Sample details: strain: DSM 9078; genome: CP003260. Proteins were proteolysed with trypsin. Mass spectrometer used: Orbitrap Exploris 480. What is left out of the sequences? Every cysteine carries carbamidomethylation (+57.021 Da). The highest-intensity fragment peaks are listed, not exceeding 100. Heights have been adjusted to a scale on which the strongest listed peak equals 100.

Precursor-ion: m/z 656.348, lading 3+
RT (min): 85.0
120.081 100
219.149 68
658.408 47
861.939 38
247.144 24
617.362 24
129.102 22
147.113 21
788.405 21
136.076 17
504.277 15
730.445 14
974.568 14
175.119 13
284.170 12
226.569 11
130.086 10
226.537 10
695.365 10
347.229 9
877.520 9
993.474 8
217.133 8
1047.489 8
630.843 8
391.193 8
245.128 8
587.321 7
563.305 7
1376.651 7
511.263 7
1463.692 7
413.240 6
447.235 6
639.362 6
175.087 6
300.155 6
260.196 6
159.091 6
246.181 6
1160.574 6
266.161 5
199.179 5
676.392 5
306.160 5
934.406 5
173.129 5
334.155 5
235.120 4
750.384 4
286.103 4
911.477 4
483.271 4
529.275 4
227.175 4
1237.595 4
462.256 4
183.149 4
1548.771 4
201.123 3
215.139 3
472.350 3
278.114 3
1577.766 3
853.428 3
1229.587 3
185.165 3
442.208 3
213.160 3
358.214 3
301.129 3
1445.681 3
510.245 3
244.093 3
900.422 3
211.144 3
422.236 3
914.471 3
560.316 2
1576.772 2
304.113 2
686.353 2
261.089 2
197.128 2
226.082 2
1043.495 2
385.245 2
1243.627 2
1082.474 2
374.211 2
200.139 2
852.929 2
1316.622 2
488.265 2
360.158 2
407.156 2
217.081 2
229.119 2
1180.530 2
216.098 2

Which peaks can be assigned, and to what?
[(120.081, "immonium F"), (136.076, "immonium Y"), (175.119, "y(1)"), (358.214, "int(PFI)"), (360.158, "int(MEV)"), (391.193, "y(3)"), (407.156, "int(YNE)"), (504.277, "y(4)"), (587.321, "b(5)"), (617.362, "y(5)"), (730.445, "y(6)"), (750.384, "b(6)"), (877.520, "y(7)"), (974.568, "y(8)"), (993.474, "b(8)"), (1237.595, "b(10)")]

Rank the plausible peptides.
KMEVVYNEPFILITDR
Assignment confidence: 0.99
Competing matches: none